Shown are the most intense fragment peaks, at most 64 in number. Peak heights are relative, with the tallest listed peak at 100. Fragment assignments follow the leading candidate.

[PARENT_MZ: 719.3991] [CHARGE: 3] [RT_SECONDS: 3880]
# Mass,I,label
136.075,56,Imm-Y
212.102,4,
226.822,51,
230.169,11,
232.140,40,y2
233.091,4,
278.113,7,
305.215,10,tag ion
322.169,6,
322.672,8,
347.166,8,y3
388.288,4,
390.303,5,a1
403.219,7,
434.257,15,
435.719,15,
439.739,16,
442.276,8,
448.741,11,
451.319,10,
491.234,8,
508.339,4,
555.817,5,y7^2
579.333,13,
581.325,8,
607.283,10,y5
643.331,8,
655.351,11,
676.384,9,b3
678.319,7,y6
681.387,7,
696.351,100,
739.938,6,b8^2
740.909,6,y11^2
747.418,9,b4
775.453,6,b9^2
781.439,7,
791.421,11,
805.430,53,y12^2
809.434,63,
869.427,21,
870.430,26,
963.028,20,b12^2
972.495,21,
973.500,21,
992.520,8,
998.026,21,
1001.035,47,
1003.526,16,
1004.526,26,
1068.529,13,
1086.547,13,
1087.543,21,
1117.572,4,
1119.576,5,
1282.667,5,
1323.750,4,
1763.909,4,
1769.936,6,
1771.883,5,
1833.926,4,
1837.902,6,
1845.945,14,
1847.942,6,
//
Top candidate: [TMTpro]-IEEALGEK[TMTpro]APYN[Deamidated]GR
How sure: 0.95
Elemental formula: C83[13C]14H156N20[15N]4O30 | Monoisotopic mass: 2155.1770 Da | Matched intensity: 25% | Bond coverage: 8 of 13 | Measured neutral mass: 2155.175 Da | Residues whose order the peaks leave open: I1-E2, L5-E7, P10-Y11, G13-R14

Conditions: Protein digestion was performed with trypsin. Data were collected on Orbitrap Fusion Lumos.